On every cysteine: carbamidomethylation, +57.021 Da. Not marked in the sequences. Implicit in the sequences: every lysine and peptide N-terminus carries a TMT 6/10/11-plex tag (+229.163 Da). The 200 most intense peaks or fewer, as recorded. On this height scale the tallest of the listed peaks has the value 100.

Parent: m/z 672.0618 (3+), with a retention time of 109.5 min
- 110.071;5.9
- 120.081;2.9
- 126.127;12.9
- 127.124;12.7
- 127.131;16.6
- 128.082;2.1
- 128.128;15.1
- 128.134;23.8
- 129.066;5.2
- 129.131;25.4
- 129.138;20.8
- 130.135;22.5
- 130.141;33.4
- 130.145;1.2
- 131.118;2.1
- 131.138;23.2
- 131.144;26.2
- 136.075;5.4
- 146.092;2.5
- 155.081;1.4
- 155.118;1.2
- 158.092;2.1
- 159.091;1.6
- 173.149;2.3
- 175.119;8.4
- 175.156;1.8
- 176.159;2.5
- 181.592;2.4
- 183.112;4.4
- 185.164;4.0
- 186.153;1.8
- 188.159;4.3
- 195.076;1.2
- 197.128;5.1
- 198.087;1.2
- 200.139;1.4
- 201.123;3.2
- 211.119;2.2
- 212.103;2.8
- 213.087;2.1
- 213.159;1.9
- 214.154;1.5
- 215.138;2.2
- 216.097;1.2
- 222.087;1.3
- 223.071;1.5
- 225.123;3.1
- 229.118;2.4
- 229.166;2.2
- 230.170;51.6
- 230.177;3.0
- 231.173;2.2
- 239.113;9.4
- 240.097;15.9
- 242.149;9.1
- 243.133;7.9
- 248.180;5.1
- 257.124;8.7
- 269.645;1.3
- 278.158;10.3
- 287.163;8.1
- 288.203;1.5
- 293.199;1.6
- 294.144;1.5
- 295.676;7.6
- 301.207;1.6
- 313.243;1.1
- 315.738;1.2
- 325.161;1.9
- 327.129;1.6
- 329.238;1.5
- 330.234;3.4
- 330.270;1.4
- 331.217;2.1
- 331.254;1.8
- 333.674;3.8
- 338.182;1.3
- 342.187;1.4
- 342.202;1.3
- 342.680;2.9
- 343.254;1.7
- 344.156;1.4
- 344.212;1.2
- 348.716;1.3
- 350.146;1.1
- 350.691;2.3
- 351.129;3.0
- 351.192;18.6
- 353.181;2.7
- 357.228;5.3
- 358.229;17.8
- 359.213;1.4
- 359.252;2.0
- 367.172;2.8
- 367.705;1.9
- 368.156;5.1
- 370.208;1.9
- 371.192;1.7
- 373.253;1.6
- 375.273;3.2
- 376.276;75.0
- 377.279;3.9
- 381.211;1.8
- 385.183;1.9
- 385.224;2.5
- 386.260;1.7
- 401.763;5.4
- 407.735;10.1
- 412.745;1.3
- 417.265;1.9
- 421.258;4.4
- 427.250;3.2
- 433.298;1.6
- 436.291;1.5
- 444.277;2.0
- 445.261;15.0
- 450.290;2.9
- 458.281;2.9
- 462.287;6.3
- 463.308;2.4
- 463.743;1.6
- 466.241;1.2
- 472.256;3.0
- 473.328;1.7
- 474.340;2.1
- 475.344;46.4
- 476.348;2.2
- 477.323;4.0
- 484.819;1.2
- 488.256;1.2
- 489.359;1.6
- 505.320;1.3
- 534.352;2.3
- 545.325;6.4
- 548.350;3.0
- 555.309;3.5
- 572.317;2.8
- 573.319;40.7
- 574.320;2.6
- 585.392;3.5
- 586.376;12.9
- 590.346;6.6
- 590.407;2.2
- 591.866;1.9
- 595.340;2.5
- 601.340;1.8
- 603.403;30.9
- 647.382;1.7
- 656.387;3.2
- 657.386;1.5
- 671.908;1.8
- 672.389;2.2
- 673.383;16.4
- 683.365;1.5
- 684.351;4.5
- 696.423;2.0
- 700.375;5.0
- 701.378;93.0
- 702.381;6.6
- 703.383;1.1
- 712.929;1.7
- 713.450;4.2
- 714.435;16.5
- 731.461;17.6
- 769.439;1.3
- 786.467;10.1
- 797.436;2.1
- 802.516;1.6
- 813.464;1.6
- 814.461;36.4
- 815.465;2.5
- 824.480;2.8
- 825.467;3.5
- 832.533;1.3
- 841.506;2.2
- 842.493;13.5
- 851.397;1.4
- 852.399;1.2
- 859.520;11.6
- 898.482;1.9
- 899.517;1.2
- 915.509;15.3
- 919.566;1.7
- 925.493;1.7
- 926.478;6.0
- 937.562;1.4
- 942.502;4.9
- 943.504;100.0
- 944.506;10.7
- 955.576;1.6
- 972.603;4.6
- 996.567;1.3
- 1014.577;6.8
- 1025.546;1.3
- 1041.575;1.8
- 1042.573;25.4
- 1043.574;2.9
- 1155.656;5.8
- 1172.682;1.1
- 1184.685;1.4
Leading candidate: QSQQLEVLQQQVK
Est. probability: 99%
Modified residues: only the fixed ones
Molecular formula: C82[13C]8H154N22[15N]2O27
Precursor error: +0.6 ppm
Matched intensity: 74%
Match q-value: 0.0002
Interpreted peaks:
126.127 → tag reporter
127.124 → tag reporter
127.131 → tag reporter
128.128 → tag reporter
128.134 → tag reporter
129.131 → tag reporter
129.138 → tag reporter
130.135 → tag reporter
130.141 → tag reporter
130.145 → tag reporter
131.138 → tag reporter
131.144 → tag reporter
185.164 → int(VL-CO)
198.087 → int(SQ-H2O)
201.123 → int(EV-CO)
213.159 → int(VL)
214.154 → int(QL-CO)
215.138 → int(LE-CO)
216.097 → int(SQ)
225.123 → int(LE-H2O)
229.118 → int(EV)
230.170 → cleaved tag
231.173 → cleaved tag M+1
242.149 → int(QL)
243.133 → int(LE)
257.124 → int(QQ)
330.234 → a(1)
342.202 → int(LEV)
344.156 → int(SQQ)
353.181 → int(QLE-H2O)
358.229 → b(1)
359.252 → y(1)-NH3
370.208 → int(QQL)
371.192 → int(QLE)
376.276 → y(1)
377.279 → y(1) M+1
385.183 → int(QQQ)
417.265 → a(2)
427.250 → b(2)-H2O
445.261 → b(2)
475.344 → y(2)
476.348 → y(2) M+1
545.325 → a(3)
555.309 → b(3)-H2O
573.319 → b(3)
574.320 → b(3) M+1
585.392 → y(3)-H2O
586.376 → y(3)-NH3
603.403 → y(3)
673.383 → a(4)
683.365 → b(4)-H2O
684.351 → b(4)-NH3
701.378 → b(4)
702.381 → b(4) M+1
703.383 → b(4) M+2
713.450 → y(4)-H2O
714.435 → y(4)-NH3
731.461 → y(4)
786.467 → a(5)
797.436 → b(5)-NH3
814.461 → b(5)
815.465 → b(5) M+1
842.493 → y(5)-NH3
859.520 → y(5)
915.509 → a(6)
925.493 → b(6)-H2O
926.478 → b(6)-NH3
943.504 → b(6)
944.506 → b(6) M+1
955.576 → y(6)-NH3
972.603 → y(6)
1014.577 → a(7)
1025.546 → b(7)-NH3
1042.573 → b(7)
1043.574 → b(7) M+1
1155.656 → b(8)

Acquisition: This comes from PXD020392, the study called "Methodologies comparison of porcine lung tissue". The sample under study is from Sus scrofa domesticus. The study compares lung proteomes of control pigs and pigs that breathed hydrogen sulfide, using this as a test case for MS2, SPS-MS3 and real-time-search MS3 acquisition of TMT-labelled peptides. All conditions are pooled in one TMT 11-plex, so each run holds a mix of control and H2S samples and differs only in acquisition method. Recorded for this sample: material: lung tissue; tmt mix: control and hydrogen sulfide inhalation lung samples; fraction: fraction 4. The digest was prepared with trypsin. The mass spectrometer used was Orbitrap Fusion Lumos, with HCD as the fragmentation method.